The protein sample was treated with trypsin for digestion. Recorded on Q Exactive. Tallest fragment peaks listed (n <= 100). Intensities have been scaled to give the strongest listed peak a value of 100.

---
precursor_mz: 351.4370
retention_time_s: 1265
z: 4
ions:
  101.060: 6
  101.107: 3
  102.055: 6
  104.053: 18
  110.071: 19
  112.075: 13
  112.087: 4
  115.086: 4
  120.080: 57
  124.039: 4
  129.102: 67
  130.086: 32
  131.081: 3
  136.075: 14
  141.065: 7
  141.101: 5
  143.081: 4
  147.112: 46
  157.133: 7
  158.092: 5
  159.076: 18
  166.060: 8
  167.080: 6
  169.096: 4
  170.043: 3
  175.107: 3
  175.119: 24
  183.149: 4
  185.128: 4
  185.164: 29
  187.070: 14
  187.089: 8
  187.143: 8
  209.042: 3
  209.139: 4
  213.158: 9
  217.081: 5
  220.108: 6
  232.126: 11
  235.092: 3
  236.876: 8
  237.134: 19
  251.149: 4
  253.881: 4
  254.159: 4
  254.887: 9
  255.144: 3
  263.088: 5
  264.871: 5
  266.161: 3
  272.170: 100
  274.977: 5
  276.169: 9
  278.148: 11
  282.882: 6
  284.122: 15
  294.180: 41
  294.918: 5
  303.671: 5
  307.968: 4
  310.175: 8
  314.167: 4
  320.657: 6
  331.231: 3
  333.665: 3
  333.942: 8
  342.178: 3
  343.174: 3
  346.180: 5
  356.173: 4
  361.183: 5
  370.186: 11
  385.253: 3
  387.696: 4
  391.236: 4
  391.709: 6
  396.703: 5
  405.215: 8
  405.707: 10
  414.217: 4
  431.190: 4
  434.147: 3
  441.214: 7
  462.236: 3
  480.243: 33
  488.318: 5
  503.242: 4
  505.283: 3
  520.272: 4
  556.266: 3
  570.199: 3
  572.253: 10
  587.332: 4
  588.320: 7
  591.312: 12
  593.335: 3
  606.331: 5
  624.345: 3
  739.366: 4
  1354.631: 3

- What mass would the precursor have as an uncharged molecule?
  1401.719 Da, from (m/z − 1.00728) × 4.

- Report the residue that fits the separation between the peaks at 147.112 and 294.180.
  The observed gap, 147.068, agrees with the residue mass of phenylalanine (F), 147.068.

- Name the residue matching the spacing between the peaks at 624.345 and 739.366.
  Observed difference: 115.021. Matching residue: aspartate (D). Residue mass: 115.027.

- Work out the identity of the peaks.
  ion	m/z
y(1)-H2O+	129.102
imm(F)	120.080
y(1)+	147.112
y(2)+	294.180
y(4)+	480.243
y(1)-NH3+	130.086
imm(H)	110.071
b(2)+	237.134
b(7)++	370.186
b(8)++	405.707
y(2)-H2O+	276.169
y(3)-H2O+	405.215
imm(E)	102.055
b(6)-H2O+	606.331
b(8)-H2O++	396.703
b(7)-H2O++	361.183
b(6)-H2O++	303.671
a(2)+	209.139
b(7)+	739.366
b(5)-H2O+	505.283
b(5)+++	175.107
imm(K)	101.107
b(6)+	624.345
y(4)-H2O+	462.236
y(5)+	593.335

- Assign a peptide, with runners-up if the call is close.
    VHKGTTDAIGEFK - near certain, 99%

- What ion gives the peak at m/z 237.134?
  The m/z 237.134 peak is b(2)+, meaning the first 2 residues (VH), charge 1+.

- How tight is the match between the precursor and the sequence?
  The m/z calculates to 351.4386, so the error is -4.5 ppm.

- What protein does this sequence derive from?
  Putative Ferredoxin-NADP(+) reductase (NITMOv2_2087, A0A0K2GCC5), residues 422 to 434.